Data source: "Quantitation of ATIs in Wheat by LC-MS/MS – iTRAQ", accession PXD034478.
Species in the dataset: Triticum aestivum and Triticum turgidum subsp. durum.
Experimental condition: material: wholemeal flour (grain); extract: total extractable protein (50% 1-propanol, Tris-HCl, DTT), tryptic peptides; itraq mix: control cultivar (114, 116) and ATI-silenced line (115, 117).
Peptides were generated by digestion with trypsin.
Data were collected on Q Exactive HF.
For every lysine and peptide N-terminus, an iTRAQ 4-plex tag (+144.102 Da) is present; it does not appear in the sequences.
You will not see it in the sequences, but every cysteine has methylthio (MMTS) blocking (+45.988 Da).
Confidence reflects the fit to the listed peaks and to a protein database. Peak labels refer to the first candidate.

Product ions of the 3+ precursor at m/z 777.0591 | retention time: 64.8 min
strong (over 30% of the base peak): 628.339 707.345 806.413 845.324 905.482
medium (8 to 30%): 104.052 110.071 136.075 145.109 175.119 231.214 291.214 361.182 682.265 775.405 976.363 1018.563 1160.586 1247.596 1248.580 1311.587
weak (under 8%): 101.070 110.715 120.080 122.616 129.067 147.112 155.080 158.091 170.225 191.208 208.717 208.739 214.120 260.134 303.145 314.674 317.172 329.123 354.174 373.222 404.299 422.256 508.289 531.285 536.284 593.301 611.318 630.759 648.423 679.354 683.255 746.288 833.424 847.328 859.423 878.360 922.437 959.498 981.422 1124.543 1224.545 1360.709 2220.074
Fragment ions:
175.119,y1 +R
361.182,y3 +AD
531.285,y5 +GI
628.339,y6 +P
314.674,y6(2+)
775.405,y7 +F
922.437,y8 +M[Oxidation]
1224.545,y12
1311.587,y13 +S
260.134,b1 +D
373.222,b2 +L
536.284,b3 +Y
593.301,b4 +G
707.345,b5 +N
806.413,b6 +V
905.482,b7 +V
1018.563,b8 +L
158.091,y1-NH3
611.318,y6-NH3
1247.596,y13-CH4SO
508.289,a3
679.354,a5
155.080,PG internal
214.120,NV internal
104.052,immonium M
120.080,immonium F
136.075,immonium Y
145.109,cleaved tag
Interpretation: DLYGNVVLSGGSTM[Oxidation]FPGIADR
P(correct): 99%
Also possible: n/a
Modifications: oxidation on M14
Monoisotopic mass: 2328.1542 Da
Precursor mass error: +0.6 ppm
Precursor neutral mass: 2328.155 Da
Stretches of unproven order: G10-T13, G17-I18, A19-D20